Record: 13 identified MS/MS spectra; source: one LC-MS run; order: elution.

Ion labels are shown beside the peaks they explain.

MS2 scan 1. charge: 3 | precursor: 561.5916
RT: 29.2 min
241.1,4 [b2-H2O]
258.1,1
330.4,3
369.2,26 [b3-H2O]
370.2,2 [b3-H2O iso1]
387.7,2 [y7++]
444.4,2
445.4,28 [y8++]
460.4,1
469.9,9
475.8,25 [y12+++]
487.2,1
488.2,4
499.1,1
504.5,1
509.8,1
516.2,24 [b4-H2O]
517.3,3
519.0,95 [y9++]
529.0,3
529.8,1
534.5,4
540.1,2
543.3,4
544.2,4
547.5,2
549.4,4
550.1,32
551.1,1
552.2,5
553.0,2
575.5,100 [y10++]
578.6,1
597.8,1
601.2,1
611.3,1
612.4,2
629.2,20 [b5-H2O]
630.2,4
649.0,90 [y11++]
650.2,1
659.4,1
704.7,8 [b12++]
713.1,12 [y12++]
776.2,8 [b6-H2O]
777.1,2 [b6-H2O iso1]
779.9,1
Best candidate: EEQFLM[+15.9949]DDSKPAEK, very strong, 99%
Error: +1.5 ppm | Stretches of unproven order: D8-A12, E13-K14

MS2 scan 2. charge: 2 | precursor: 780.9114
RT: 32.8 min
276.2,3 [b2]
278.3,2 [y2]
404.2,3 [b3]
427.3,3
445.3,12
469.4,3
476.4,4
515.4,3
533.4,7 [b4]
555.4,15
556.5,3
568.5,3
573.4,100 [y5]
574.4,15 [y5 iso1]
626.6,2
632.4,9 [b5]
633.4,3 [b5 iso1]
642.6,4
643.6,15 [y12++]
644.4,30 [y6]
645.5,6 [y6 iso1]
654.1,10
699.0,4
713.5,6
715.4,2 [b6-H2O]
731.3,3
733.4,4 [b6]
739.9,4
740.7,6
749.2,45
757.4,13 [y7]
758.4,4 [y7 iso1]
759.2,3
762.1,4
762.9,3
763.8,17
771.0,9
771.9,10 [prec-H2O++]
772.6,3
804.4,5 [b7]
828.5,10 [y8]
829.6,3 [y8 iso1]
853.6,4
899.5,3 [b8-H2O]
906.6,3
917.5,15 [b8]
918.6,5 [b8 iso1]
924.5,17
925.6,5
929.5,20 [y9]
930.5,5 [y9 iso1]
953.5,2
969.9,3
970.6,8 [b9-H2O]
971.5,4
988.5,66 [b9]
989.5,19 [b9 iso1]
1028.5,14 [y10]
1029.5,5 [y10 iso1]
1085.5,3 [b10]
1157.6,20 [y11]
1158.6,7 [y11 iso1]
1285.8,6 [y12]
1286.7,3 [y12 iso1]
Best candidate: M[+15.9949]QKEVTALAPPTMK, very strong, 99%
Error: +2.0 ppm | Stretches of unproven order: M1-Q2, P11-T12, M13-K14

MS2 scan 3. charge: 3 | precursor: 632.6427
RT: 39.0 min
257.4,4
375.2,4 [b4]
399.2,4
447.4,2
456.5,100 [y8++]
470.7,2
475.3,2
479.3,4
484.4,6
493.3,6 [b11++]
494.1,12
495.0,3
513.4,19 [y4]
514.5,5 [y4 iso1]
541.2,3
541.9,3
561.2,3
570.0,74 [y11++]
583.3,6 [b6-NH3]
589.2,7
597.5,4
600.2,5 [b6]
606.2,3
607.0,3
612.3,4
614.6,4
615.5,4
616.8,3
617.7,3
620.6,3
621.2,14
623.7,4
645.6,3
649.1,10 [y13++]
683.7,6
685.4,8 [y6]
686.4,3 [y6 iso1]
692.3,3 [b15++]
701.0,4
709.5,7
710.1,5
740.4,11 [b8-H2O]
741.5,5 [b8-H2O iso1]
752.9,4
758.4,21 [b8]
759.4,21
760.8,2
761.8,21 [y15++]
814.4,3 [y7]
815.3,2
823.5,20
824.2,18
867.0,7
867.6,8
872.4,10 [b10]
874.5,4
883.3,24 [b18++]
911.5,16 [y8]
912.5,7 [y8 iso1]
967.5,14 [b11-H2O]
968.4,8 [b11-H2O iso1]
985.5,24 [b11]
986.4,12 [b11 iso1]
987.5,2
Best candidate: SEGTPQGTGGLPEGDPQRI, very strong, 99%
Error: +2.2 ppm | Stretches of unproven order: S1-T4, P5-Q6, G7-T8, G14-D15, P16-R18

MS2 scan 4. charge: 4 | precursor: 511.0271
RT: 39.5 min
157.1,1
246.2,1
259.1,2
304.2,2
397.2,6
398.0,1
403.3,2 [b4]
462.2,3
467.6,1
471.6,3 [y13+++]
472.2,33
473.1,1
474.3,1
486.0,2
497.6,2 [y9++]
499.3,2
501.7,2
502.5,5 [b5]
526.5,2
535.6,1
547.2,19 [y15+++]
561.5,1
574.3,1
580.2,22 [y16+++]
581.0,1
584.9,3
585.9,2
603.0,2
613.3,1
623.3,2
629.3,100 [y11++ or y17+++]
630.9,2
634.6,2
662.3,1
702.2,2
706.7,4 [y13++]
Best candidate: GVFVVKPGTYPLNNHAEAK, strong, 90%
Error: +0.0 ppm | Stretches of unproven order: G1-F3, P7-Y10, P11-K19

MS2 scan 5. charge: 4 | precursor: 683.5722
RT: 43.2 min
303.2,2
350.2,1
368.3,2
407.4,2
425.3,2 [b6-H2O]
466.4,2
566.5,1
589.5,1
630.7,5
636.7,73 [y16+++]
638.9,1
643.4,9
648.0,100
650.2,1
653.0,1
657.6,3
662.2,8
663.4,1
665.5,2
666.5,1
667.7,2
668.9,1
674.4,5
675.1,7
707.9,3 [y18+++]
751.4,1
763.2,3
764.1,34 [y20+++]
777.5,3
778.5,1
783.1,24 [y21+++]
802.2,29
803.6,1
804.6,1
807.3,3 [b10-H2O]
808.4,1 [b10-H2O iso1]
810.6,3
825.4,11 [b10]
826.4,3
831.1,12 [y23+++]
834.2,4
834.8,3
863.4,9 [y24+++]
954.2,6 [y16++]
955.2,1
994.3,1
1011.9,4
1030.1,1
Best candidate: SGPSGGPAVDPATHDYAAYDEIKEQR, strong, 90%
Error: +2.8 ppm | Stretches of unproven order: S1-G2, S4-G5, P7-A8, V9-D10, P11-R26

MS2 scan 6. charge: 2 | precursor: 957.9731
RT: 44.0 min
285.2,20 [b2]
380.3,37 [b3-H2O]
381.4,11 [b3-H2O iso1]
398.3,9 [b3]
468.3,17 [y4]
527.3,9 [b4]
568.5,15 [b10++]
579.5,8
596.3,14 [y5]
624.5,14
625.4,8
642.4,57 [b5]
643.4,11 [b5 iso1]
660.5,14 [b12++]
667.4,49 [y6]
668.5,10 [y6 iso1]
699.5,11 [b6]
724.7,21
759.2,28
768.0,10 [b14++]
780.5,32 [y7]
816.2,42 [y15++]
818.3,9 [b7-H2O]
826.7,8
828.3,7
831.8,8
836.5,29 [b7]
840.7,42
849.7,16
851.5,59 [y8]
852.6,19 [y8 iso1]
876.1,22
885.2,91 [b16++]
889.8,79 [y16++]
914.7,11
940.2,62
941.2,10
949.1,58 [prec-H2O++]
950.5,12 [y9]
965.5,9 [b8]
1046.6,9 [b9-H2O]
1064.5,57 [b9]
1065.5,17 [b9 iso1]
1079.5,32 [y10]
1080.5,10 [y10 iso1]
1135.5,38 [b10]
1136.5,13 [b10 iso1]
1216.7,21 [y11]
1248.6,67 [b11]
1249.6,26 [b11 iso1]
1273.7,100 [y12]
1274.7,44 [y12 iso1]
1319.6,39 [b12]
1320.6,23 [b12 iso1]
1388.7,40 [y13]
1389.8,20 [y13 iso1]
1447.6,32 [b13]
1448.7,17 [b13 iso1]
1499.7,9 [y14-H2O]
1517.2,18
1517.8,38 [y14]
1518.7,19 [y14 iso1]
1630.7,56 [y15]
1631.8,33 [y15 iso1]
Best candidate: HFIEDGHEVALAQSYAK, very strong, 99%
Error: +2.3 ppm | Stretches of unproven order: Y15-A16

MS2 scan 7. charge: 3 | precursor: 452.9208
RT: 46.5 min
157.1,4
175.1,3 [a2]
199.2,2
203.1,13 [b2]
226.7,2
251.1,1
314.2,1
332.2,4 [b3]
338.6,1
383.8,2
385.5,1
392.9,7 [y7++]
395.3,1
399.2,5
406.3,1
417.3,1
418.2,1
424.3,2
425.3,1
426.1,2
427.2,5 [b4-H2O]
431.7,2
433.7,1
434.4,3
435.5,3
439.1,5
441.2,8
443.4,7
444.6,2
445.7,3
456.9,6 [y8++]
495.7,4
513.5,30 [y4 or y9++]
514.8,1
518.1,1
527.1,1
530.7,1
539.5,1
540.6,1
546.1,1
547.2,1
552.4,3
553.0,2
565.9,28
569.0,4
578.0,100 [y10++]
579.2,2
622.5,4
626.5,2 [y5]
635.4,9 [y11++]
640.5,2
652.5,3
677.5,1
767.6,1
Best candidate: SDEIQSALRLPK, very strong, 98%
Error: -0.2 ppm | Stretches of unproven order: S6-A7, L8-K12

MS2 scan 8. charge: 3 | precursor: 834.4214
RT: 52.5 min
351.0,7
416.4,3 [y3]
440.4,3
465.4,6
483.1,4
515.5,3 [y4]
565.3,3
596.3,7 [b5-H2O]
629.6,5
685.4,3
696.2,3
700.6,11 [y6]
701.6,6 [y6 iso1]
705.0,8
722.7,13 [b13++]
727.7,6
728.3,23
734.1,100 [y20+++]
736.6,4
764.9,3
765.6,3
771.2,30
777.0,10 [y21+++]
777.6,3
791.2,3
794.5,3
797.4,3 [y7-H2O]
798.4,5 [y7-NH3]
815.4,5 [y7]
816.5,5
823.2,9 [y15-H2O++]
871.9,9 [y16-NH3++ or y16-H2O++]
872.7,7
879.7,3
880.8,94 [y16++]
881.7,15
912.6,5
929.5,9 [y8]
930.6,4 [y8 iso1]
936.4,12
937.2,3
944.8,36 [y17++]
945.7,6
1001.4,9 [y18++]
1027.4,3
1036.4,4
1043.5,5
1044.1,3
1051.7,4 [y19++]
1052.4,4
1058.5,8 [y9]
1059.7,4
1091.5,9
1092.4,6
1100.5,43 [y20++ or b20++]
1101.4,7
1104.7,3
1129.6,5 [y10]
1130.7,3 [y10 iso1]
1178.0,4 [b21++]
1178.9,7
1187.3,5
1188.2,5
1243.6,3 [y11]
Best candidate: [+42.0106]-MEPTLKPASNFNAENDANVLRK, very strong, 99%
Error: +1.7 ppm | Stretches of unproven order: P7-F11, A17-N18, L20-R21

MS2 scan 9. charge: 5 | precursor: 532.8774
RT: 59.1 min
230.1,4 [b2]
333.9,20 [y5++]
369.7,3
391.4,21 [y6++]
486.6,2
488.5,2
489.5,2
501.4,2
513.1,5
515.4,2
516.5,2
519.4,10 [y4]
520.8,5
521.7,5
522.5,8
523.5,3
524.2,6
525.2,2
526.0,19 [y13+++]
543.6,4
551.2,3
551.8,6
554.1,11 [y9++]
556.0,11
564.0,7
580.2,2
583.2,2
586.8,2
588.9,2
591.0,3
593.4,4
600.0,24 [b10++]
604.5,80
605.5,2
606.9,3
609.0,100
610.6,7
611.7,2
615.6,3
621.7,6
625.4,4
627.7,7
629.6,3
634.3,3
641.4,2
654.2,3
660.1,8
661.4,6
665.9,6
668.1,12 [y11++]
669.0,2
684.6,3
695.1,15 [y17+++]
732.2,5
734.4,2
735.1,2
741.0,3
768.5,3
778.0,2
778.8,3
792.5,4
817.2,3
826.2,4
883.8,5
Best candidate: TKPDHTYEIIKDLPIDDFSREK, very strong, 99%
Error: +0.5 ppm | Stretches of unproven order: T1-K2, P3-H5, T6-I9, D12-L13, P14-D16, S19-K22

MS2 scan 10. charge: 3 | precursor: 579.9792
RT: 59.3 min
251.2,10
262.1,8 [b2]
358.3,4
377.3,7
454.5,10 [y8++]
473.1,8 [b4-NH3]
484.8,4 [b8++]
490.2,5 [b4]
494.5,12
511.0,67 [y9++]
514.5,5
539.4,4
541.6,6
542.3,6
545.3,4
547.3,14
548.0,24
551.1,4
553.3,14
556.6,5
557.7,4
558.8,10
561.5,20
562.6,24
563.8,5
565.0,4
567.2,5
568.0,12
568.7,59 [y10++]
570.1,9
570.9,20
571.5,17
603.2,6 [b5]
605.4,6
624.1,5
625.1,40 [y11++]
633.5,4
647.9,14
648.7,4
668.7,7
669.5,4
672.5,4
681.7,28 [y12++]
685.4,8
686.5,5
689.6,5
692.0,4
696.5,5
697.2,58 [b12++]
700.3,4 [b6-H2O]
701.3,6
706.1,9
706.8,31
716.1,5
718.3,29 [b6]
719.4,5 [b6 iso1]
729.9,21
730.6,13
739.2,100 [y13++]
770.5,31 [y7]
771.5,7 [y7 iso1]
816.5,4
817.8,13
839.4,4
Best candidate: NM[+15.9949]DLLDIHPIQSVVK, very strong, 99%
Error: +1.5 ppm | Stretches of unproven order: N1-M2, P9-S12, V13-K15

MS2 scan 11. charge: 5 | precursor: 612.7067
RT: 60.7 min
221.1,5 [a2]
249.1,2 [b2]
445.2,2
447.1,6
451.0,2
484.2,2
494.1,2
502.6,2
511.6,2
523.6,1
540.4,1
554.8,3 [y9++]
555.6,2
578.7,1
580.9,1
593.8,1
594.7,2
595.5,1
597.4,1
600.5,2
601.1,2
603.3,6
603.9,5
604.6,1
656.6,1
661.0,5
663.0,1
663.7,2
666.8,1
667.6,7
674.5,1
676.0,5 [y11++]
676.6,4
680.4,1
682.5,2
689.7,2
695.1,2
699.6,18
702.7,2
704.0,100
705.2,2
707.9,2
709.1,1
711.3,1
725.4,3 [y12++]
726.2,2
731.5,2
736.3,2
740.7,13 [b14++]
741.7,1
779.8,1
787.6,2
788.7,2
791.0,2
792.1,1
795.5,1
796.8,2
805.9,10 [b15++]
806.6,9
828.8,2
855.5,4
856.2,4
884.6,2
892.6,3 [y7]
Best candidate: TFGDGVIHESHIDAMVQNSEPLHELKR, strong, 90%
Error: +1.3 ppm | Stretches of unproven order: T1-F2, G3-A14, Q17-N18, S19-E20, P21-R27

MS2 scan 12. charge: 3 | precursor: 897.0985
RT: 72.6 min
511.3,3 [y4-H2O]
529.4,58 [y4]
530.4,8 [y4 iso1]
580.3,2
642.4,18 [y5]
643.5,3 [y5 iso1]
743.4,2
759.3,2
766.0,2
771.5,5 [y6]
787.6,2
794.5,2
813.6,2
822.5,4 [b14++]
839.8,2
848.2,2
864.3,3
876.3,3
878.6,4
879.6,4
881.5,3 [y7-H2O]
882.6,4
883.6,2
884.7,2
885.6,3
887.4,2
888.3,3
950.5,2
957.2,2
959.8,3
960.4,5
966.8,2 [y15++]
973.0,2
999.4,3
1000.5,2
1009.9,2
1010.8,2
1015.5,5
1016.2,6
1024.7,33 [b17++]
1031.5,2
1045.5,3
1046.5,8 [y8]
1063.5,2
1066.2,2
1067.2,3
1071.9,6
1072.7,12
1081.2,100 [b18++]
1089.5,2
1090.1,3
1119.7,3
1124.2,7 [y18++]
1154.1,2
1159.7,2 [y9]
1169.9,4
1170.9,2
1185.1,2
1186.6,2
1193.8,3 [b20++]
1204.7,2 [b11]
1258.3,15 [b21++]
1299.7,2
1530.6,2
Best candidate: ESLLGEENKGFYYLM[+15.9949]QELPQER, very strong, 99%
Error: -0.2 ppm | Stretches of unproven order: E1-L4, G5-E7, N8-F11, M15-Q16, P19-Q20

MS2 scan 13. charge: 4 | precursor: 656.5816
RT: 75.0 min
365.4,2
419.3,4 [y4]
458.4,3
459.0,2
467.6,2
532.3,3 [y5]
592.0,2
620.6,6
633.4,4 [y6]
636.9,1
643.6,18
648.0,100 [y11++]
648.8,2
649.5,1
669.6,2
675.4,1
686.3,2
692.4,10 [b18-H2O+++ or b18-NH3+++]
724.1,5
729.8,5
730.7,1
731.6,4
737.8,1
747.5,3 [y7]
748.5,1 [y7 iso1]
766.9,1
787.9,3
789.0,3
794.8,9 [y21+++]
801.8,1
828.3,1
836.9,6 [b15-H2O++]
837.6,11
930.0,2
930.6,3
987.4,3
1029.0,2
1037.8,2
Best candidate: ELGDSVSDEKLRDFVWNTLQSGK, strong, 90%
Error: +1.8 ppm | Stretches of unproven order: E1-L2, G3-R12, D13-W16, Q20-K23

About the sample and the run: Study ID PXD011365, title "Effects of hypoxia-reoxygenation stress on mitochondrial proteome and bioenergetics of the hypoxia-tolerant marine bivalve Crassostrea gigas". Origin (species): Magallana gigas. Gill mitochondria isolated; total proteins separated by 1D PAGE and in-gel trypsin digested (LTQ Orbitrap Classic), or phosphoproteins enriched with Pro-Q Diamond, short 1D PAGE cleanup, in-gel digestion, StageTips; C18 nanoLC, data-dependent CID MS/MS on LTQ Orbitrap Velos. Proteolysis was carried out with trypsin. The peptide ions were fragmented by CID. The fragment scans are low resolution (about ±0.5 m/z).